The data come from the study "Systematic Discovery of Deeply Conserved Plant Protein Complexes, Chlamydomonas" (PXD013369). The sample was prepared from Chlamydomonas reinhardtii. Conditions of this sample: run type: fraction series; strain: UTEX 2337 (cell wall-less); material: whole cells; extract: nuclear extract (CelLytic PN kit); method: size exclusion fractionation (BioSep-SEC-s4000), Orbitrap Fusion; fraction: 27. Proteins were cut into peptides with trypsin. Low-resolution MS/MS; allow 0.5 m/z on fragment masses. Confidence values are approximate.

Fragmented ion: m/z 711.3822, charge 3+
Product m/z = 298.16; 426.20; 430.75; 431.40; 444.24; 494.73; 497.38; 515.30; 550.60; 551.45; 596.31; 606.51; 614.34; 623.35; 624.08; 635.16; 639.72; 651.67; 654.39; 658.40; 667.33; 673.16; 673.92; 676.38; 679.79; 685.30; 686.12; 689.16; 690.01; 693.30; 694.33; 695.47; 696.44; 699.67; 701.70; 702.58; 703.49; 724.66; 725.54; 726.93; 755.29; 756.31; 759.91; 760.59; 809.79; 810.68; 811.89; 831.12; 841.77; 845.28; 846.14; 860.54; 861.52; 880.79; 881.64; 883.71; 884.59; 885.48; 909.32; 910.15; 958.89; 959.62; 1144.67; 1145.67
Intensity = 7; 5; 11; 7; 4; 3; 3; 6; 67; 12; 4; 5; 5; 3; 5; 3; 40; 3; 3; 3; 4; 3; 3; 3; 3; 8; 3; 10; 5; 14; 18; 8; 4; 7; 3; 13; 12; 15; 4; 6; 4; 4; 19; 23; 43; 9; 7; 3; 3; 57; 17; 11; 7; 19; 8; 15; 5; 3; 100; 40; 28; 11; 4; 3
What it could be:
  DTVGAAVAAMSAVKPPPHVSAR (confidence 0.99)
Modified residues: none | Explained intensity: 51% | Backbone bonds with an ion: 11 of 21 | From protein: Uncharacterized protein (CHLRE_09g417200v5, A8J538) | Location: 390-411 | Species: Chlamydomonas reinhardtii | Precursor neutral mass: 2131.125 Da | Stretches of unproven order: D1-T2, S11-V13, P15-R22
Annotated peaks: 298.16 is b3-H2O, 426.20 is b5-H2O, 430.75 is y8++, 444.24 is b5, 515.30 is b6, 596.31 is b7-H2O, 614.34 is b7, 623.35 is y12++, 639.72 is y20+++, 689.16 is y13++, 724.66 is y14++, 759.91 is y15++, 809.79 is y16++, 845.28 is y17++, 860.54 is y8, 861.52 is y8 iso1, 880.79 is y18++, 909.32 is y19++, 958.89 is y20++, 1144.67 is b13, 1145.67 is b13 iso1